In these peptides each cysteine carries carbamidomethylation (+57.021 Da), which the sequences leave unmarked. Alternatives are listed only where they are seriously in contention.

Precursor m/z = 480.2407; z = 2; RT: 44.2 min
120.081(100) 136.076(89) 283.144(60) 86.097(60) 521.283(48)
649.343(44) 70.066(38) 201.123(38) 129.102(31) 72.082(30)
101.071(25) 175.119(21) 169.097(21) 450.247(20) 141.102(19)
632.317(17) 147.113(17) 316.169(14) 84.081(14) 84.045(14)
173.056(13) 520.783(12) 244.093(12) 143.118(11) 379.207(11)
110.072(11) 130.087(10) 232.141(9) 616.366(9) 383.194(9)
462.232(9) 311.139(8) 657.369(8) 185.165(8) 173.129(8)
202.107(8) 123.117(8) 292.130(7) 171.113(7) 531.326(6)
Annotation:
175.119,y1 +R
450.247,y3 +FQ
521.283,y4 +A
649.343,y5 +Q
311.139,b2 +FY
632.317,y5-NH3
283.144,a2
292.130,int. YQ
84.045,Imm-Q-NH3
101.071,Imm-Q
120.081,Imm-F
136.076,Imm-Y
Peptide candidates:
1. FYQAFQR: highly likely, 95%
Modified residues: none | Calculated monoisotopic mass: 958.4661 Da | Error: +0.8 ppm | Backbone bonds with an ion: 4 of 6 | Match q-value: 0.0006 | Order not fixed by the main ion series: F1-Y2, F5-Q6

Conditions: The enzyme used for digestion was trypsin. Fragmentation: HCD; instrument: Q Exactive HF-X.